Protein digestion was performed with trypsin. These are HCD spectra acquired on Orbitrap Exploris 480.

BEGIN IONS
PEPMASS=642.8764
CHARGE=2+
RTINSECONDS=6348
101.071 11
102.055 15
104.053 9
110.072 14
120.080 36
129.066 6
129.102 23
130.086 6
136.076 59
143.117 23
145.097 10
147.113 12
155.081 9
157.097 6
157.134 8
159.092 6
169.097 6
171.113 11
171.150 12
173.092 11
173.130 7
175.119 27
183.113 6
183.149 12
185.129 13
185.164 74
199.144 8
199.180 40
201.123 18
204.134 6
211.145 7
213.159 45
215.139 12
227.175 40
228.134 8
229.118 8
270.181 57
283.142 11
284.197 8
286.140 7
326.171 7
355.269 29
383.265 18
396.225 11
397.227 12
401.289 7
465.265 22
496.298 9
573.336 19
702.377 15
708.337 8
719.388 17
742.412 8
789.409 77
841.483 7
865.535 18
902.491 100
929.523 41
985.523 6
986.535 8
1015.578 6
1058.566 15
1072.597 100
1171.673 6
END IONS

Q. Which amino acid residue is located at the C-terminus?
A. R, arginine.

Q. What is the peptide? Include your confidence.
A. LVGIISEGDLLR, probability 99%

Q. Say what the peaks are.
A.
mz,ion
902.49,y8
1072.60,y10
789.41,y7
185.16,a2
270.18,b3
213.16,b2
199.18,int II-28
227.18,int II
355.27,a4
175.12,y1
143.12,int GI-28
129.10,int VG-28
573.34,y5
201.12,int IS
383.27,b4
102.06,Imm-E
702.38,y6
171.11,int GI
284.20,int GII
229.12,int DL
401.29,y3
286.14,int GDL
173.13,int IS-28
1171.67,y11
1015.58,y9
157.10,int VG
183.11,int IS-18

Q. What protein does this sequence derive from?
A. CBS domain protein (RL0067, Q1MN97, Rhizobium johnstonii), residues 44 to 55.

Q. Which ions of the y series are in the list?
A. y1, y3, y5, y6, y7, y8, y9, y10 and y11.

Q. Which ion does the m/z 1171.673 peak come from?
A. m/z 1171.673 represents y11, namely the last 11 residues (VGIISEGDLLR), charge 1+.